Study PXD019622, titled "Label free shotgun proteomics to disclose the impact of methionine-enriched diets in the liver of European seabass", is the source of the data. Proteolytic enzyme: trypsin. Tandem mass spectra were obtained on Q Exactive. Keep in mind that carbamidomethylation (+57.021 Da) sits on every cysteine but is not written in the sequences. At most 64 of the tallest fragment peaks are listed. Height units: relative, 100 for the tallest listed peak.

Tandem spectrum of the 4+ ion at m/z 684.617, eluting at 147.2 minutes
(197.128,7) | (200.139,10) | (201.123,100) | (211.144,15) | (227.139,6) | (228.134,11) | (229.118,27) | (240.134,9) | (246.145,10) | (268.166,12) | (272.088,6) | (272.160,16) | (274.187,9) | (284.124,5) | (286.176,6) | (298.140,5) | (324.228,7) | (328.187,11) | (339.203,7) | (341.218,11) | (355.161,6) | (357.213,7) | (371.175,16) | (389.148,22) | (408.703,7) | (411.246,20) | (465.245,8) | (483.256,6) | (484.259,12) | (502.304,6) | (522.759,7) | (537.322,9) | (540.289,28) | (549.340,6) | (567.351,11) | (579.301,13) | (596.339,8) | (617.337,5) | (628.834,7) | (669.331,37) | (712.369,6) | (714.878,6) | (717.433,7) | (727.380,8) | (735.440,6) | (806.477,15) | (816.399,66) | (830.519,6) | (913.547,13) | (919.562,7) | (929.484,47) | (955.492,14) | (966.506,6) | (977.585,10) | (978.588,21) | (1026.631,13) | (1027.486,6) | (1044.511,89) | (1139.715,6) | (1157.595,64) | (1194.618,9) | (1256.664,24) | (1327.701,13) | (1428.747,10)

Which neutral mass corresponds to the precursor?
Neutral mass: 2734.439 Da; formula: (m/z − 1.00728) × 4.

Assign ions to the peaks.
201.123 -> a(2)+, 211.144 -> int PI, 229.118 -> b(2)+, 240.134 -> int PAA, 268.166 -> int ALT-H2O, 272.160 -> int TAV, 274.187 -> y(2)+, 284.124 -> int DPA, 286.176 -> int ALT, 324.228 -> int PIL, 328.187 -> int VID, 355.161 -> int DPAA, 357.213 -> int LKD, 371.175 -> int ICP, 389.148 -> b(3)+, 408.703 -> y(6)++, 411.246 -> y(3)+, 465.245 -> y(7)++, 484.259 -> int ICPI, 522.759 -> y(8)++, 540.289 -> y(4)+, 567.351 -> int PILKD, 579.301 -> y(9)++, 628.834 -> y(10)++, 669.331 -> y(5)+, 712.369 -> b(6)+, 714.878 -> y(12)++, 816.399 -> y(6)+, 929.484 -> y(7)+, 955.492 -> b(8)+, 1027.486 -> y(8)-NH3+, 1044.511 -> y(8)+, 1157.595 -> y(9)+, 1194.618 -> b(11)+, 1256.664 -> y(10)+, 1327.701 -> y(11)+, 1428.747 -> y(12)+

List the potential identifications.
DICPILKDPAALTAVIDLFEEHVR
Probability: 99%
Runners-up: n/a
Probably co-isolated: NLLLAEVLNVIR, charge 2, m/z 683.92; its peaks: 228.134 -> b(2)+, 341.218 -> b(3)+, 913.547 -> y(8)+, 1026.631 -> y(9)+, 1139.715 -> y(10)+